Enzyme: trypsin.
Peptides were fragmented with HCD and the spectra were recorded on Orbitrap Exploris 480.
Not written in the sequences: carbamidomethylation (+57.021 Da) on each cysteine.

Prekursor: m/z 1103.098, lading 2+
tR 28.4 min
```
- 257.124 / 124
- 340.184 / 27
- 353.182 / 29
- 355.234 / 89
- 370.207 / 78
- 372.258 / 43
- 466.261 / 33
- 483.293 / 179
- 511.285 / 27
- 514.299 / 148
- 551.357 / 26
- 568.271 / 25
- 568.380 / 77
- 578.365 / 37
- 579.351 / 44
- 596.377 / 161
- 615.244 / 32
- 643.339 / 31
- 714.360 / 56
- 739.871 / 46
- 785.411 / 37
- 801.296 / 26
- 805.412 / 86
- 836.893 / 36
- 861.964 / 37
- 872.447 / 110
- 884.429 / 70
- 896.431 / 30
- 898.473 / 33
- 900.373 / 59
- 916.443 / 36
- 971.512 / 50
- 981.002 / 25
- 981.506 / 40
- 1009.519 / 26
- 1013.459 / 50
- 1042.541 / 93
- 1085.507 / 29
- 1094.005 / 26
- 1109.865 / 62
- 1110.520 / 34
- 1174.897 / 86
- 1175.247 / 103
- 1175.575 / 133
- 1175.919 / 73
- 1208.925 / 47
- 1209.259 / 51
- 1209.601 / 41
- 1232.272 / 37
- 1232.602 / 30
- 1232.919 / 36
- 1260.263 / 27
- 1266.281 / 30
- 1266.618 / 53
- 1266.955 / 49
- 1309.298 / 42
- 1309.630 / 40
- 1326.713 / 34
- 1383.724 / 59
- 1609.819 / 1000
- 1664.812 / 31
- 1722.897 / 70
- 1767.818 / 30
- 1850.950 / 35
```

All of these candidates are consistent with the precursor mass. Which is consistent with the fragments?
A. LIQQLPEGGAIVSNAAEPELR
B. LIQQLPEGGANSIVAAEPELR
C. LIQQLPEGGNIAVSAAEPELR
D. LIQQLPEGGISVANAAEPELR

Answer: C
Tally of matched b and y ions: 13 for A, 13 for B, 16 for C and 13 for D.

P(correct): 99%
Matched peaks: 514.30: y4, 643.34: y5, 785.41: y7, 872.45: y8, 971.51: y9, 1042.54: y10, 1326.71: y13, 1383.72: y14, 1609.82: y16, 805.41: y16^2, 1722.90: y17, 861.96: y17^2, 1850.95: y18, 355.23: b3, 483.29: b4, 596.38: b5, 981.00: y19-H2O^2, 981.51: y19-NH3^2, 466.26: b4-NH3, 578.37: b5-H2O, 579.35: b5-NH3, 568.38: a5, 257.12: int. QQ, 340.18: int. LPE, 370.21: int. IQQ, 568.27: int. PEGGNI